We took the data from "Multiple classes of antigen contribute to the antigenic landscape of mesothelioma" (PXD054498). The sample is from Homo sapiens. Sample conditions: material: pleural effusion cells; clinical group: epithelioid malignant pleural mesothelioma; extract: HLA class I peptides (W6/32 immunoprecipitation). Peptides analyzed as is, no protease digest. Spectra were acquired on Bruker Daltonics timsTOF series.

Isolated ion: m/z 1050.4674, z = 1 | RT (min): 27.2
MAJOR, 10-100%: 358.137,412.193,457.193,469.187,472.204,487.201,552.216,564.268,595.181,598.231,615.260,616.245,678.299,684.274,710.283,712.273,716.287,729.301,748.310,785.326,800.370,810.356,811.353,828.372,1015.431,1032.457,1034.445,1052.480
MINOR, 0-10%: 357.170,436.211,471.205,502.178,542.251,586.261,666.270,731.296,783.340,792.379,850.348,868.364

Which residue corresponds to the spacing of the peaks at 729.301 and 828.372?
The spacing of 99.071 matches valine (V), whose residue mass is 99.068.

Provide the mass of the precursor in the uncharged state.
1049.460 Da = 1 × (m/z − 1.00728).

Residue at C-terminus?
F, that is, phenylalanine.

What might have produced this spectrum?
EEIDQNVGF (confidence 99%)

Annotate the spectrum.
357.17 -> internal IDQ; 358.14 -> internal DQN; 436.21 -> y4; 469.19 -> b4-H2O; 487.20 -> b4; 564.27 -> y5; 598.23 -> b5-NH3; 615.26 -> b5; 712.27 -> b6-NH3; 729.30 -> b6; 792.38 -> y7; 800.37 -> a7; 810.36 -> b7-H2O; 811.35 -> b7-NH3; 828.37 -> b7; 868.36 -> b8-NH3; 1032.46 -> p-H2O

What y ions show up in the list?
y4, y5 and y7.

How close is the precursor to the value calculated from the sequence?
-6.1 ppm, based on a calculated m/z of 1050.4738.

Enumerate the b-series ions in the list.
b4, b5, b6 and b7.

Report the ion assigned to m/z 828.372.
Identity of m/z 828.372: b7 - the first 7 residues (EEIDQNV), charge 1+.